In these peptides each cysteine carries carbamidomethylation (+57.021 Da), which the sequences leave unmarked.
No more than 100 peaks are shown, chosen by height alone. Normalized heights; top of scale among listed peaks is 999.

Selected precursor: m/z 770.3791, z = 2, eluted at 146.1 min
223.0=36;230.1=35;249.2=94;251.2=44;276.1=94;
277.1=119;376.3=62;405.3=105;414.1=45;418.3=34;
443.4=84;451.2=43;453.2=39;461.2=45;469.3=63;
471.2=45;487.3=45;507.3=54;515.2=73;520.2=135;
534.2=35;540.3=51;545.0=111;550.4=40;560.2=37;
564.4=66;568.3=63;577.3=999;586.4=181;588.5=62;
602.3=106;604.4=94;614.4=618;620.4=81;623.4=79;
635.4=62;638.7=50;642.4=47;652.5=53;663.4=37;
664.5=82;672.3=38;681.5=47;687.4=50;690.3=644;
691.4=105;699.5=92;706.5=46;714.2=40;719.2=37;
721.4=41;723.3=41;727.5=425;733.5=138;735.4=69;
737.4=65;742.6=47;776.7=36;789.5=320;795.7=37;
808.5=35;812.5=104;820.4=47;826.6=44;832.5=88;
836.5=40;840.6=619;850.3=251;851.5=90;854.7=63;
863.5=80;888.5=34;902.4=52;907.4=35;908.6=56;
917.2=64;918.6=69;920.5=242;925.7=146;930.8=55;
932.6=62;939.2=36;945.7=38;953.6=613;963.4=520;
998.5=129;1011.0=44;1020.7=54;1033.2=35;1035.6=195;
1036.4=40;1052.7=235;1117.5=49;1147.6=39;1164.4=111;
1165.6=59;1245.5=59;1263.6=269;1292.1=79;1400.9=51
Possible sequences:
1. LYVEDMVLGDETR, probability 0.99
PTMs: none
Elemental formula: C66H106N16O24S
Matched intensity: 43%
Backbone bonds with an ion: 10 of 12
Residues whose order the peaks leave open: L1-Y2, T12-R13
Peak identities: 577.3 = y5; 690.3 = y6; 963.4 = b8; 789.5 = y7; 1263.6 = y11; 850.3 = b7; 920.5 = y8; 1035.6 = y9; 520.2 = y4; 277.1 = b2; 1164.4 = y10; 602.3 = b5-H2O; 691.4 = y6 13C; 405.3 = y3; 276.1 = y2; 249.2 = a2; 832.5 = b7-H2O; 620.4 = b5; 376.3 = b3; 1165.6 = y10 13C; 1245.5 = y11-H2O; 902.4 = y8-H2O; 1117.5 = b10-H2O; 487.3 = b4-H2O; 1036.4 = y9 13C; 672.3 = y6-H2O; 560.2 = y5-NH3

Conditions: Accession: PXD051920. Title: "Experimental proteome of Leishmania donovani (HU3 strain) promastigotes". Derived from Leishmania donovani. Protease: trypsin. The instrument was LTQ Orbitrap Velos. Fragment masses are of low resolution, good to about 0.5 m/z.